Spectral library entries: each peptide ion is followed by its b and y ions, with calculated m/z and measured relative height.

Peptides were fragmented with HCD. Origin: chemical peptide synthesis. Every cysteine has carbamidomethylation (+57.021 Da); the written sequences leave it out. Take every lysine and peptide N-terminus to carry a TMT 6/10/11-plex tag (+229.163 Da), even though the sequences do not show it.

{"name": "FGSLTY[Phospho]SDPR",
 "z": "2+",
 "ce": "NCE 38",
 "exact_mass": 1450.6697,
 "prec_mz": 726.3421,
 "ions": [[175.119,150,"y1"],[272.172,1000,"y2"],[377.239,50,"b1"],[434.260,30,"b2"],[521.292,50,"b3"],[634.376,40,"b4"],[735.424,30,"b5"],[1065.486,10,"b7"],[1180.512,150,"b8"]]}

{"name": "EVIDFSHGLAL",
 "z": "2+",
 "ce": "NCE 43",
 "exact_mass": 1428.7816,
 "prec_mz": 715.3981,
 "ions": [[132.102,30,"y1"],[203.139,50,"y2"],[359.213,310,"b1"],[458.281,390,"b2"],[510.303,20,"y5"],[529.279,110,"b7^2"],[557.790,190,"b8^2"],[571.365,210,"b3"],[686.392,1000,"b4"],[833.461,400,"b5"],[920.493,610,"b6"]]}

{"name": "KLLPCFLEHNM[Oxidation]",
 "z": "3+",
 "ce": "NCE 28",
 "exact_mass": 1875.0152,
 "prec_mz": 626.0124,
 "ions": [[166.053,100,"y1"],[280.096,360,"y2"],[294.218,90,"b1^2"],[350.760,170,"b2^2"],[407.302,1000,"b3^2"],[417.155,230,"y3"],[532.220,80,"y8^2"],[535.843,50,"b5^2"],[609.378,190,"b6^2"],[665.920,220,"b7^2"],[730.441,860,"b8^2"],[798.970,260,"b9^2"],[813.596,110,"b3"],[1063.434,220,"y8"],[1459.875,40,"b8"]]}

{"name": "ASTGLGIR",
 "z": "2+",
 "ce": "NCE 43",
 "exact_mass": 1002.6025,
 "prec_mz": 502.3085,
 "ions": [[175.119,1000,"y1"],[288.203,50,"y2"],[301.207,250,"b1"],[345.224,70,"y3"],[388.239,180,"b2"],[458.309,40,"y4"],[489.287,160,"b3"],[515.330,120,"y5"],[546.308,900,"b4"],[616.378,80,"y6"],[659.393,350,"b5"],[703.410,200,"y7"],[716.414,770,"b6"]]}

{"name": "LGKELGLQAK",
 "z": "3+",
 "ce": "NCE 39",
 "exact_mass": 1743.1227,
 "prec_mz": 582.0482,
 "ions": [[343.254,340,"b1"],[376.276,580,"y1"],[379.270,170,"b3^2"],[400.276,90,"b2"],[443.792,1000,"b4^2"],[447.313,690,"y2"],[500.334,390,"b5^2"],[528.845,670,"b6^2"],[575.371,540,"y3"],[585.387,450,"b7^2"],[649.416,550,"b8^2"],[672.934,70,"y8^2"],[684.934,160,"b9^2"],[688.456,160,"y4"],[701.445,570,"y9^2"],[745.477,440,"y5"],[858.561,220,"y6"],[886.576,50,"b4"],[987.604,90,"y7"],[999.660,40,"b5"],[1056.682,50,"b6"],[1169.766,40,"b7"],[1297.824,20,"b8"]]}

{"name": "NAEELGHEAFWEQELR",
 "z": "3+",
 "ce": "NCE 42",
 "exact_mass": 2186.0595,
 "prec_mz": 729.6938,
 "ions": [[175.119,420,"y1"],[288.203,400,"y2"],[344.213,250,"b1"],[415.250,280,"b2"],[417.246,50,"y3"],[490.754,270,"b7^2"],[544.293,580,"b3"],[545.304,320,"y4"],[555.275,290,"b8^2"],[590.793,120,"b9^2"],[664.328,20,"b10^2"],[673.335,1000,"b4"],[674.347,370,"y5"],[786.419,360,"b5"],[843.441,910,"b6"],[860.426,180,"y6"],[980.500,10,"b7"],[1007.495,150,"y7"],[1078.532,220,"y8"],[1207.574,130,"y9"],[1344.633,10,"y10"],[1401.655,20,"y11"]]}

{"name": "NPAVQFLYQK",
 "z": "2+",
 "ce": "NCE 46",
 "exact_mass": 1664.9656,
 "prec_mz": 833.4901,
 "ions": [[344.213,1000,"b1"],[376.276,290,"y1"],[441.266,330,"b2"],[504.334,170,"y2"],[512.303,580,"b3"],[611.371,260,"b4"],[667.398,160,"y3"],[739.430,230,"b5"],[780.482,60,"y4"],[886.498,60,"b6"],[927.550,40,"y5"],[999.582,10,"b7"]]}